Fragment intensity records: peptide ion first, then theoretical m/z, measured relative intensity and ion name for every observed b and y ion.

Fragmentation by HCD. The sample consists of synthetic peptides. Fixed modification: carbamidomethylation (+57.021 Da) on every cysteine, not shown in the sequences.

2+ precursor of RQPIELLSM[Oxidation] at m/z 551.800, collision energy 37
(166.053,1.00)(y1)  (253.085,0.82)(y2)
(285.167,0.09)(b2)  (366.169,0.05)(y3)
(495.304,0.09)(b4)  (624.346,0.66)(b5)
(737.430,0.58)(b6)  (850.515,0.40)(b7)
(937.547,0.15)(b8)

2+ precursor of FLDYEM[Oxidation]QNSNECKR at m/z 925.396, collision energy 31
(175.119,0.48)(y1)  (261.160,0.41)(b2)
(303.214,0.15)(y2)  (376.187,1.00)(b3)
(463.245,0.37)(y3)  (539.250,0.11)(b4)
(591.753,0.33)(y9++)  (592.287,0.22)(y4)
(656.274,0.26)(y10++)  (668.293,0.19)(b5)
(706.330,0.52)(y5)  (737.806,0.85)(y11++)
(793.362,0.63)(y6)  (795.320,0.81)(y12++)
(815.328,0.07)(b6)  (851.862,0.26)(y13++)
(907.405,1.00)(y7)  (943.387,0.07)(b7)
(1035.464,0.78)(y8)  (1057.430,0.04)(b8)
(1182.499,0.52)(y9)  (1311.542,0.41)(y10)
(1474.605,0.11)(y11)  (1589.632,0.26)(y12)

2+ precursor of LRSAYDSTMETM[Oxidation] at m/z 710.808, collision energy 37
(166.053,1.00)(y1)  (267.101,0.67)(y2)
(270.192,0.06)(b2)  (353.680,0.01)(b6++)
(357.224,0.04)(b3)  (396.144,0.01)(y3)
(428.262,0.05)(b4)  (591.325,0.09)(b5)
(706.352,0.71)(b6)  (793.384,0.11)(b7)
(894.432,0.32)(b8)  (1025.472,0.18)(b9)
(1154.515,0.29)(b10)  (1255.562,0.02)(b11)

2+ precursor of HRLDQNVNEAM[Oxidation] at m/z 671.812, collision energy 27
(166.053,0.85)(y1)  (237.090,0.59)(y2)
(294.167,0.10)(b2)  (366.133,0.07)(y3)
(382.694,0.12)(b6++)  (407.251,0.05)(b3)
(432.228,0.15)(b7++)  (480.176,0.19)(y4)
(489.249,0.30)(b8++)  (522.278,0.21)(b4)
(553.771,1.00)(b9++)  (579.244,0.10)(y5)
(589.289,0.84)(b10++)  (650.337,0.14)(b5)
(693.287,0.02)(y6)  (764.380,0.16)(b6)
(821.346,0.03)(y7)  (863.448,0.55)(b7)
(977.491,0.32)(b8)  (1049.457,0.03)(y9)
(1106.534,0.52)(b9)  (1177.571,0.49)(b10)
(1205.558,0.03)(y10)

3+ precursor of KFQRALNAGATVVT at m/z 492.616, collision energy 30
(120.066,0.73)(y1)  (219.134,0.22)(y2)
(276.171,0.01)(b2)  (429.751,0.04)(b7++)
(465.269,0.08)(b8++)  (493.780,0.11)(b9++)
(529.299,0.41)(b10++)  (560.330,0.03)(b4)
(579.823,1.00)(b11++)  (629.357,0.47)(b12++)
(631.367,0.03)(b5)  (678.891,0.07)(b13++)
(744.452,0.04)(b6)  (858.494,0.04)(b7)
(929.532,0.03)(b8)  (986.553,0.01)(b9)
(1057.590,0.04)(b10)  (1158.638,0.05)(b11)
(1257.706,0.03)(b12)

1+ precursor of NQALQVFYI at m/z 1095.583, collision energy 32
(243.109,0.89)(b2)  (295.165,0.05)(y2)
(314.146,1.00)(b3)  (427.230,0.31)(b4)
(555.289,0.15)(b5)  (654.357,0.13)(b6)

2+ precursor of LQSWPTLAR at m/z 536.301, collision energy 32
(175.119,0.07)(y1)  (242.150,0.34)(b2)
(246.156,0.02)(y2)  (279.174,0.05)(y5++)
(329.182,0.11)(b3)  (359.240,0.01)(y3)
(372.214,0.01)(y6++)  (460.288,0.04)(y4)
(557.341,0.72)(y5)  (743.420,0.19)(y6)
(830.452,1.00)(y7)  (958.510,0.03)(y8)

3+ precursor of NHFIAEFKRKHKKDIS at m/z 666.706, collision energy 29
(106.050,0.02)(y1)  (110.071,0.07)(imm. H)
(219.134,0.02)(y2)  (252.109,0.76)(b2)
(399.178,0.17)(b3)  (462.256,0.06)(y4)
(590.351,0.02)(y5)  (636.354,0.03)(b10++)
(643.888,0.08)(y10++)  (708.410,0.03)(y11++)
(743.928,0.20)(y12++)  (768.931,0.07)(b12++)
(800.470,0.50)(y13++)  (832.978,0.07)(b13++)
(874.004,1.00)(y14++)  (890.492,0.05)(b14++)